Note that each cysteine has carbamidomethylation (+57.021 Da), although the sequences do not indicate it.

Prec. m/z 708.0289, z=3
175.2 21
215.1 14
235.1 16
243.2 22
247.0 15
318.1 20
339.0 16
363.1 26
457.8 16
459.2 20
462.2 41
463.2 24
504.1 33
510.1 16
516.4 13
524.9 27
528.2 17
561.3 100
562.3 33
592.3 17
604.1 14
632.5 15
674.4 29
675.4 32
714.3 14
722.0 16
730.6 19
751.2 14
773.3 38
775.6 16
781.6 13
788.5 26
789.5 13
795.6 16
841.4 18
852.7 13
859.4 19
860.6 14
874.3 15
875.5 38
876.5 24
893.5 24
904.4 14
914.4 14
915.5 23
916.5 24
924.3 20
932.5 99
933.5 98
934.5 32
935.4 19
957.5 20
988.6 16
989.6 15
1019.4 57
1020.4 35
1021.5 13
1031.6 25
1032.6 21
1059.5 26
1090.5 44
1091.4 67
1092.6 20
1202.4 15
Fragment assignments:
y1 +R	175.2
y3 +ST	363.1
y4 +V	462.2
y5 +V	561.3
y6 +I	674.4
y8 +SN[+0.9840]	876.5
y9 +G	933.5
y13^2	675.4
b7	773.3
b8 +M	904.4
b9 +D	1019.4
b9^2	510.1
b10 +A	1090.5
b15^2	781.6
y8-17	859.4
y19-18^2	988.6
y5 13C	562.3
y9 13C	934.5
b9 13C	1020.4
Best hit: KTESIDVMDAVGSN[+0.9840]IVVSTR
ID confidence: likely, 65%
Competing matches: none of these [unlikely, 35%]
Observed mass: 2121.065 Da

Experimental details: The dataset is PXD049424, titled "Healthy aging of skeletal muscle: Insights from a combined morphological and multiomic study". Sampled organism(s): Homo sapiens. Protein cleavage by trypsin. The instrument in this experiment was Orbitrap Fusion Lumos; ions were fragmented by HCD. Fragments were measured at unit resolution, so match them within 0.5 m/z.